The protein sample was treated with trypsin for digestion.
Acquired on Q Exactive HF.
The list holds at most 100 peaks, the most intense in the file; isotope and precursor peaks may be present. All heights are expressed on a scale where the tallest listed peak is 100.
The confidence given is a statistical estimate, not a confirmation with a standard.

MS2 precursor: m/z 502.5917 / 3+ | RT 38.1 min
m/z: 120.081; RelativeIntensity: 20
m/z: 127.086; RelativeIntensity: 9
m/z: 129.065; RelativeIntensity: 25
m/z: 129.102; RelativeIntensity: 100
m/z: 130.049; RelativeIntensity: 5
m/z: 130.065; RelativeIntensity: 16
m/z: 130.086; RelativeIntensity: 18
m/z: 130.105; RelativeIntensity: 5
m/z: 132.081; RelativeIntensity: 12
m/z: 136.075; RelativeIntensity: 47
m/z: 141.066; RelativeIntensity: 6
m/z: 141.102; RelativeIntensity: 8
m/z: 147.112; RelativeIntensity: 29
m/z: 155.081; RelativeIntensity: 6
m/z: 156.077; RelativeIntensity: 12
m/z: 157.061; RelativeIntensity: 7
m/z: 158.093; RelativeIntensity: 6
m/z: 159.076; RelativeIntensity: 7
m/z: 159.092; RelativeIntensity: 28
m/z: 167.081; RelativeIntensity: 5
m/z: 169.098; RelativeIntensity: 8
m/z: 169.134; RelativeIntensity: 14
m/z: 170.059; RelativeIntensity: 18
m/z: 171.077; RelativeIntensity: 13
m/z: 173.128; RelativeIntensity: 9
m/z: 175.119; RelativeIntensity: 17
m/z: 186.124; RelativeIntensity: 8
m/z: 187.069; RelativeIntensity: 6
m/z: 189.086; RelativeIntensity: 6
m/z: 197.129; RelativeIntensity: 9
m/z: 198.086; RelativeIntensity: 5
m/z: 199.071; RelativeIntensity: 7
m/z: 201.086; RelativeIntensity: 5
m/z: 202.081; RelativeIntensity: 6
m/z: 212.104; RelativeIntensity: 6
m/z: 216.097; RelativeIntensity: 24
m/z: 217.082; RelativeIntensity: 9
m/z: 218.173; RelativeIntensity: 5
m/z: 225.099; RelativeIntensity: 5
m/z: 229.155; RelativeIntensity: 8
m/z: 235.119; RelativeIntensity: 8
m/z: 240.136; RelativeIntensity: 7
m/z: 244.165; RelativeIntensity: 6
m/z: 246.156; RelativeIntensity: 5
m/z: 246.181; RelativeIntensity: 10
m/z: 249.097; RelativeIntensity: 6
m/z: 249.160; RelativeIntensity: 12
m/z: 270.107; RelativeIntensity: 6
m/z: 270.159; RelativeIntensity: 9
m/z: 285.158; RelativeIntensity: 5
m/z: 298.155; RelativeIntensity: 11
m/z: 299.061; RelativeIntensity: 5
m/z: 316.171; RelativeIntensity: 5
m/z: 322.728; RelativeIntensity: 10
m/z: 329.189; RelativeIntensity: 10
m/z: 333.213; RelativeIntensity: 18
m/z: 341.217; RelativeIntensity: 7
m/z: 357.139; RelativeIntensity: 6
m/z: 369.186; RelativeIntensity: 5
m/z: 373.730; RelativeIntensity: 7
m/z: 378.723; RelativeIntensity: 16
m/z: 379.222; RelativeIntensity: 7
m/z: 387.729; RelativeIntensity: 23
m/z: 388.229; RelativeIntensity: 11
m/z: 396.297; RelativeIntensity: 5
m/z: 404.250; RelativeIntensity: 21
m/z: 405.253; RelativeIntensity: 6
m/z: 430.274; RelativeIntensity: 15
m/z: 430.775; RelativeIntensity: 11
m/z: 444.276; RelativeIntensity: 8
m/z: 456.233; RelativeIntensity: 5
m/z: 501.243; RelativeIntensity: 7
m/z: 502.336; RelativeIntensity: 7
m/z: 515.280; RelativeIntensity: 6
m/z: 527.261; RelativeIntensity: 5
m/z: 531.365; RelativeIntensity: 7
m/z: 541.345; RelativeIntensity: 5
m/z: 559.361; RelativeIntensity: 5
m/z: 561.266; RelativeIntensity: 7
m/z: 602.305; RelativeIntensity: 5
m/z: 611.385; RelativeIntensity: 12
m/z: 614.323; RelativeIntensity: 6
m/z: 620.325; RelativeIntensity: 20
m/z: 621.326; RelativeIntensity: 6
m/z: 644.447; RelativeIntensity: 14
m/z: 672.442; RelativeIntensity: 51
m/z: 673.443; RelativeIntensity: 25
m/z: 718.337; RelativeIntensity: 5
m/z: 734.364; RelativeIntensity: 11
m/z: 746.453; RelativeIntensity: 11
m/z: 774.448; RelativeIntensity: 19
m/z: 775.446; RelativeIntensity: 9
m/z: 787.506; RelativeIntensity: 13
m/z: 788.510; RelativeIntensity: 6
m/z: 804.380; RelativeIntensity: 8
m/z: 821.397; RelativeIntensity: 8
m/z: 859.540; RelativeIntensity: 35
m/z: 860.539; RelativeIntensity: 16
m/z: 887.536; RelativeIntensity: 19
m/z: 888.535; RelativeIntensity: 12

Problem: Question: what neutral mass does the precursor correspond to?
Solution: 1504.753 Da; that is (m/z − 1.00728) times 3.

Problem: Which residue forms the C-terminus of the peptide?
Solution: Lysine (K).

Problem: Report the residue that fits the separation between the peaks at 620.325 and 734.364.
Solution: Peak-to-peak difference 114.039; matches asparagine (N), residue mass 114.043.

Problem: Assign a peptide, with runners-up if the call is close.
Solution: WKGELASNSEASVK
ID confidence: 0.99

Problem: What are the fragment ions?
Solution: {"147.112": "y1", "246.181": "y2", "333.213": "y3", "404.250": "y4", "620.325": "y6", "734.364": "y7", "821.397": "y8", "158.093": "b2 2+", "614.323": "b5", "129.102": "y1-H2O", "130.086": "y1-NH3", "229.155": "y2-NH3", "515.280": "y5-H2O", "602.305": "y6-H2O", "804.380": "y8-NH3", "298.155": "b2-NH3", "159.092": "immonium W", "405.253": "y4 isotope", "621.326": "y6 isotope"}